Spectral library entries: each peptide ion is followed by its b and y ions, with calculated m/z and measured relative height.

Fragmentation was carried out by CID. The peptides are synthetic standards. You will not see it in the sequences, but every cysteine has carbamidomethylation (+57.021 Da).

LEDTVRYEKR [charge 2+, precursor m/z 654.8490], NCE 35
243.134  2 "b2", 303.214  63 "y2", 357.693  1 "b6(2+)", 358.161  1 "b3", 425.748  3 "y6(2+)", 432.257  1 "y3", 459.209  2 "b4", 476.272  71 "y7(2+)", 503.746  2 "b8(2+)", 533.786  61 "y8(2+)"
558.277  2 "b5", 595.320  9 "y4", 598.307  2 "y9(2+)", 714.378  5 "b6", 877.441  4 "b7", 1006.484  100 "b8", 1134.579  52 "b9"

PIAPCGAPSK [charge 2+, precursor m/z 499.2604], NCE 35
211.144  37 "b2", 282.181  42 "b3", 331.198  9 "y3", 358.673  8 "y7(2+)", 394.192  16 "y8(2+)", 459.256  4 "y5", 539.265  1 "b5", 619.287  3 "y6", 667.323  8 "b7", 716.340  100 "y7"
787.377  86 "y8", 851.408  2 "b9", 900.461  6 "y9"

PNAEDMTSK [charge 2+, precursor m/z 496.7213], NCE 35
212.103  33 "b2", 234.145  7 "y2", 283.140  13 "b3", 335.193  12 "y3", 412.183  12 "b4", 448.195  10 "y8(2+)", 466.233  49 "y4", 527.210  33 "b5", 581.260  34 "y5", 658.250  2 "b6"
710.303  32 "y6", 759.298  2 "b7", 781.340  100 "y7", 846.330  2 "b8", 895.383  48 "y8"

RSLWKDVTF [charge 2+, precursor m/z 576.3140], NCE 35
166.086  10 "y1", 244.140  13 "b2", 267.134  51 "y2", 336.203  2 "b5(2+)", 357.224  11 "b3", 366.202  8 "y3", 393.716  25 "b6(2+)", 398.205  4 "y6(2+)", 443.251  38 "b7(2+)", 454.747  2 "y7(2+)"
481.229  5 "y4", 493.775  100 "b8(2+)", 498.263  4 "y8(2+)", 543.304  80 "b4", 609.324  10 "y5", 671.399  46 "b5", 786.426  57 "b6", 795.404  4 "y6", 885.494  81 "b7", 908.488  6 "y7"
986.542  15 "b8"

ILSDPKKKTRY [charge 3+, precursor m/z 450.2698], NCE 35
227.175  13 "b2", 412.261  5 "y6(2+)", 429.234  11 "b4", 439.230  5 "y3", 460.787  42 "y7(2+)", 518.301  3 "y8(2+)", 561.817  100 "y9(2+)", 567.325  2 "y4", 618.359  34 "y10(2+)", 695.420  2 "y5"

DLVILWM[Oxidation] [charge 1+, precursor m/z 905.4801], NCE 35
328.187  10 "b3", 352.133  21 "y2", 441.271  16 "b4", 465.217  33 "y3", 554.355  38 "b5", 578.301  28 "y4", 677.369  6 "y5", 740.434  100 "b6"

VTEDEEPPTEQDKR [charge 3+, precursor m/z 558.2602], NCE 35
201.123  9 "b2", 303.214  8 "y2", 437.225  1 "y7(2+)", 445.193  3 "b4", 485.751  30 "y8(2+)", 546.299  7 "y4", 550.273  6 "y9(2+)", 574.235  1 "b5", 614.794  14 "y10(2+)", 672.307  43 "y11(2+)"
703.278  5 "b6", 736.829  100 "y12(2+)", 787.352  44 "y13(2+)", 970.495  2 "y8"

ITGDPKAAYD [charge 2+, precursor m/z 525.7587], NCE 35
215.139  31 "b2", 272.160  2 "b3", 284.142  3 "y5(2+)", 297.108  20 "y2", 306.671  2 "b6(2+)", 332.669  4 "y6(2+)", 342.190  1 "b7(2+)", 368.145  4 "y3", 377.708  5 "b8(2+)", 387.187  65 "b4"
390.182  1 "y7(2+)", 418.693  4 "y8(2+)", 439.182  4 "y4", 459.240  59 "b9(2+)", 469.217  17 "y9(2+)", 484.240  9 "b5", 612.335  5 "b6", 664.330  100 "y6", 683.372  12 "b7", 754.409  29 "b8"
779.357  6 "y7", 836.378  94 "y8", 917.473  33 "b9", 937.426  13 "y9"

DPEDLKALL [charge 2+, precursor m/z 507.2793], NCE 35
213.087  20 "b2", 245.186  11 "y2", 279.205  2 "y5(2+)", 316.223  4 "y3", 342.130  16 "b3", 349.671  16 "b6(2+)", 385.190  11 "b7(2+)", 441.732  100 "b8(2+)", 444.318  18 "y4", 449.766  38 "y8(2+)"
457.157  27 "b4", 557.402  11 "y5", 570.241  9 "b5", 672.429  20 "y6", 698.336  7 "b6", 769.373  20 "b7", 801.472  18 "y7", 882.457  38 "b8"

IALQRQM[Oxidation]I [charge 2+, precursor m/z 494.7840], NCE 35
185.128  5 "b2", 279.137  7 "y2", 282.152  1 "y4(2+)", 298.213  3 "b3", 346.181  2 "y5(2+)", 355.719  2 "b6(2+)", 402.723  37 "y6(2+)", 407.196  9 "y3", 426.271  4 "b4", 429.237  100 "b7(2+)"
438.242  17 "y7(2+)", 563.297  8 "y4", 582.372  4 "b5", 691.356  14 "y5", 710.431  7 "b6", 804.440  13 "y6", 857.466  11 "b7", 875.477  5 "y7"

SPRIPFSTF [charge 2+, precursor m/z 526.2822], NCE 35
166.086  29 "y1", 185.092  1 "b2", 227.642  2 "b4(2+)", 267.134  52 "y2", 276.169  2 "b5(2+)", 341.193  9 "b3", 349.703  4 "b6(2+)", 354.166  10 "y3", 393.219  3 "b7(2+)", 443.743  100 "b8(2+)"
454.277  70 "b4", 482.766  7 "y8(2+)", 501.234  2 "y4", 551.330  4 "b5", 598.287  57 "y5", 698.398  63 "b6", 711.371  8 "y6", 785.430  88 "b7", 867.472  5 "y7", 886.478  62 "b8"